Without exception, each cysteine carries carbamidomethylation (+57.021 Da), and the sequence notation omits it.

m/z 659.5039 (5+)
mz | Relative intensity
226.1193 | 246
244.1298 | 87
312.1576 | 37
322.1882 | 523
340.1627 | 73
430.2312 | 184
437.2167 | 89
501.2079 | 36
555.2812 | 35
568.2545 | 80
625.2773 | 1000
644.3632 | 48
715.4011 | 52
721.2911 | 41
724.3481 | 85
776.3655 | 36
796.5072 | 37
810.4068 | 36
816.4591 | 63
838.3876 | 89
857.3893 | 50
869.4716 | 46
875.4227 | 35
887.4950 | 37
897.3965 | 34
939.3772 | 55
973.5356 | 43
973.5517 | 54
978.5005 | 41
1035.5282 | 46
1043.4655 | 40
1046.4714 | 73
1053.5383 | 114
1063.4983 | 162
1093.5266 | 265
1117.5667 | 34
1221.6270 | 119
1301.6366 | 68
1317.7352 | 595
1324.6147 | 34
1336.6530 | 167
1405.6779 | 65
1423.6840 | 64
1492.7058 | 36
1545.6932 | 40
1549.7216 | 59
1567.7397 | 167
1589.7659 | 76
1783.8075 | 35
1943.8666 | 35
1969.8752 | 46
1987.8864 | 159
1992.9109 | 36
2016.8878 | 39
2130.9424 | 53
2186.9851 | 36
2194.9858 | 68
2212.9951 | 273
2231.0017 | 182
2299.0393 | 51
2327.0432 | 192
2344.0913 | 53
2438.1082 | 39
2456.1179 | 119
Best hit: DKPVDGTRPSPADSSGYFDHTPQNVGMDFR
Certainty: 0.99
Modifications: none
Precursor mass error: -0.4 ppm
Matched intensity: 61%
Bond coverage: 16 of 29
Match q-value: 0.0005
Protein: Glutamine synthetase 2 (glnA2, A0ABY3Z964)
Protein positions: 138-167
Species: Streptomyces rimosus
Observed mass: 3292.483 Da
Residues whose order the peaks leave open: D1-K2, P3-D5, G6-S10, P11-A12, Y17-D19, H20-T21, P22-Q23, F29-R30
Annotation: 625.2773 -> y_5 | 322.1882 -> y_2 | 2212.9951 -> b_21-H2O | 226.1193 -> b_2-H2O | 2231.0017 -> b_21 | 1567.7397 -> b_16 | 1336.6530 -> b_13 | 1063.4983 -> y_9 | 1221.6270 -> b_12 | 2456.1179 -> b_23 | 1053.5383 -> b_10 | 437.2167 -> y_3 | 838.3876 -> y_7 | 244.1298 -> b_2 | 724.3481 -> y_6 | 568.2545 -> y_4 | 340.1627 -> internal-PQN | 1046.4714 -> y_9-NH3 | 1405.6779 -> b_14-H2O | 1423.6840 -> b_14 | 1549.7216 -> b_16-H2O | 857.3893 -> b_24+++ | 1035.5282 -> b_10-H2O | 1545.6932 -> y_13-H2O | 2438.1082 -> b_23-H2O | 312.1576 -> internal-PVD | 1492.7058 -> b_15-H2O | 501.2079 -> internal-FDHT | 1992.9109 -> b_19 | 1783.8075 -> y_15 | 555.2812 -> b_5

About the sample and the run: The sample was prepared from Streptomyces rimosus subsp. rimosus. Sample conditions: material: cells. The sample was digested using trypsin. The mass spectrometer was Q Exactive HF. Processing: isotope clusters collapsed and converted to charge 1; other peaks left as measured.